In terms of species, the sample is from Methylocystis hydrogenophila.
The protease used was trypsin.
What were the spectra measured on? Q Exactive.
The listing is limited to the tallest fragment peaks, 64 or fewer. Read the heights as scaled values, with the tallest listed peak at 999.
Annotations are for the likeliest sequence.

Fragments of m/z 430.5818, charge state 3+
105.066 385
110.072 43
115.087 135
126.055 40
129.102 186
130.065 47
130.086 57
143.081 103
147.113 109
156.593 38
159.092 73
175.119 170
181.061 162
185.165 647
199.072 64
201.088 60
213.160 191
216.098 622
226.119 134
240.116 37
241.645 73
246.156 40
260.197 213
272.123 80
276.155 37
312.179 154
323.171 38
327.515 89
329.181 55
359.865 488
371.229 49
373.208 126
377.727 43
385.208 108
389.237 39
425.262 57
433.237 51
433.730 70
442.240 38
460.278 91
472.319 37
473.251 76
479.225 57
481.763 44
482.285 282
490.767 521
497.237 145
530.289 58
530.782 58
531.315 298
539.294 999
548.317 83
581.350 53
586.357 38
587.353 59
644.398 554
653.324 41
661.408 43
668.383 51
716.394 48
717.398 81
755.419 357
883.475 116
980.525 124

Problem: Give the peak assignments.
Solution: 175.119 -> y1 +R, 312.179 -> y2 +H, 156.593 -> y2 2+, 425.262 -> y3 +I, 482.285 -> y4 +G, 241.645 -> y4 2+, 581.350 -> y5 +V, 668.383 -> y6 +S, 755.419 -> y7 +S, 883.475 -> y8 +Q, 442.240 -> y8 2+, 980.525 -> y9 +P, 490.767 -> y9 2+, 327.515 -> y9 3+, 539.294 -> y10 2+ +P, 359.865 -> y10 3+, 213.160 -> b2 +VI, 433.237 -> y8-H2O 2+, 433.730 -> y8-NH3 2+, 481.763 -> y9-H2O 2+, 530.289 -> y10-H2O 2+, 530.782 -> y10-NH3 2+, 185.165 -> a2, 216.098 -> int(QS), 226.119 -> int(PQ), 323.171 -> int(PPQ), 497.237 -> int(PPQSS), 110.072 -> imm H

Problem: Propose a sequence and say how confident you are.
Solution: VIPPQSSVGIHR 99%